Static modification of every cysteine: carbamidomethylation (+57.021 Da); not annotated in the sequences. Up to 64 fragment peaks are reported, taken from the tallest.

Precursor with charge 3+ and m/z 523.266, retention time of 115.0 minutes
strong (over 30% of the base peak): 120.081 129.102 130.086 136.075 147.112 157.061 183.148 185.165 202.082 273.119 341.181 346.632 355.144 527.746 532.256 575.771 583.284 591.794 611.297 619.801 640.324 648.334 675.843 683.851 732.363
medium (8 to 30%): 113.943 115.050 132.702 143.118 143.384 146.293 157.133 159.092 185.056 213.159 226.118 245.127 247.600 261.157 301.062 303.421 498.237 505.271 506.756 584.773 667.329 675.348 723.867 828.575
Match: SNAIGLDIIQMINK, carrying a calcium ion in place of two protons (+37.947 Da) at an undetermined site
Match probability: 0.40
Fragment annotation:
  129.102 y1-H2O
  130.086 y1-NH3
  147.112 y1
  185.056 b2-NH3
  202.082 b2
  245.127 a3
  261.157 y2
  273.119 b3
  498.237 y8-NH3²⁺
  505.271 y4
  583.284 y10-NH3²⁺
  591.794 y10²⁺
  648.334 y11²⁺
  675.348 y12-NH3²⁺
  675.843 y12-NH3²⁺ isotope
  683.851 y12²⁺
  732.363 y13-NH3²⁺

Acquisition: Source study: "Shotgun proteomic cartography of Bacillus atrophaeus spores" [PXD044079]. Sample: Bacillus atrophaeus ATCC 9372. Conditions of this sample: strain: ATCC 9372; material: spores; extract: SDS-PAGE single band, trypsin digest. Proteins were subjected to digestion with trypsin. Instrument for these spectra: Q Exactive HF.